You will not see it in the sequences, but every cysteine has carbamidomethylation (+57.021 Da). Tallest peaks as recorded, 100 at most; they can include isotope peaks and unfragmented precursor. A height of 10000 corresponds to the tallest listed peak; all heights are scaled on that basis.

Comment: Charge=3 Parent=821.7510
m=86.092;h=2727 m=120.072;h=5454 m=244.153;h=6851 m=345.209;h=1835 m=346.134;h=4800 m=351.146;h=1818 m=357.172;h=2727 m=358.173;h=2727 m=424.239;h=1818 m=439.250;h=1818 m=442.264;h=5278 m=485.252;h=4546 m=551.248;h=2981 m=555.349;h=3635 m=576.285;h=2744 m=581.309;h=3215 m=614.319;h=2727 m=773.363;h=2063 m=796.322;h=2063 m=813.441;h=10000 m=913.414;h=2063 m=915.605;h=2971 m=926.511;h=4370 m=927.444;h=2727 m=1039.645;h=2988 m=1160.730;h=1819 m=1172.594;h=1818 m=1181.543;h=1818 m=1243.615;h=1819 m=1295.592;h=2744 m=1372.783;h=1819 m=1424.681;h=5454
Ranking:
1) EELLNEFSEGFELLEELPTPK	0.90
Elemental formula: C112H171N23O39 | Error: +8.4 ppm | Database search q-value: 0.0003 | Species: Homo sapiens | Order taken from the database: E1-L4, N5-F11, E12-L13, T19-K21
Labelled peaks:
345.209 → y3 +TPK
442.264 → y4 +P
555.349 → y5 +L
813.441 → y7 +EE
926.511 → y8 +L
485.252 → b4
1295.592 → b11

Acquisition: The sample was prepared from Homo sapiens. The sample: strain: 414C2 induced pluripotent stem cell line; material: cells. Protein digestion was performed with trypsin. Tandem mass spectra were obtained on TripleTOF 5600.